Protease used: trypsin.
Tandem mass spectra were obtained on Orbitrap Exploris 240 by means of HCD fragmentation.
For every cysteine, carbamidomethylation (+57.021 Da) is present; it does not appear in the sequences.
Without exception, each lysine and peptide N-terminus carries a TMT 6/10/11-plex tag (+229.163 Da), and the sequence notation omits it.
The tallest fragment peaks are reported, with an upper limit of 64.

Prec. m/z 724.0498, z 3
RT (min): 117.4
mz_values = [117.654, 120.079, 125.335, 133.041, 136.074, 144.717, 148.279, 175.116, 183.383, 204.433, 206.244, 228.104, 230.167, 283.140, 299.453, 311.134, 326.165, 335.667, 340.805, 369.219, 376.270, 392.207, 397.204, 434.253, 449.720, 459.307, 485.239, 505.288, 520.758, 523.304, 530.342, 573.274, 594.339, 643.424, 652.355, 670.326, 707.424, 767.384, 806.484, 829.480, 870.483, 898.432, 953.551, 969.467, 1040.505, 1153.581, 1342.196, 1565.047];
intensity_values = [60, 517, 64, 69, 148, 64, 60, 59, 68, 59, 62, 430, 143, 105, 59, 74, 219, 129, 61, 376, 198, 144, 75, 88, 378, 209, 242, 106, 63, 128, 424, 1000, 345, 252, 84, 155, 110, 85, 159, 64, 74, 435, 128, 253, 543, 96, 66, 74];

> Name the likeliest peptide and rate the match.
NNDPLDAAIFYLAM(+15.99)K - very high

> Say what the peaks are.
573.274	b3
1040.505	b8
120.079	immonium F
898.432	b6
530.342	y3-CH4SO
594.339	y3
969.467	b7
643.424	y4-CH4SO
326.165	DPL internal
459.307	y2-CH4SO
376.270	y1
806.484	y5-CH4SO
670.326	b4
136.074	immonium Y
230.167	tag ion
953.551	y6-CH4SO
523.304	y2
707.424	y4
283.140	FY-CO internal
1153.581	b9
397.204	PLDA internal
870.483	y5
311.134	FY internal

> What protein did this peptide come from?
DmX-like protein 1 (Dmxl1, Q6PNC0), residues 1631 to 1645.

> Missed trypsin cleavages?
There are none.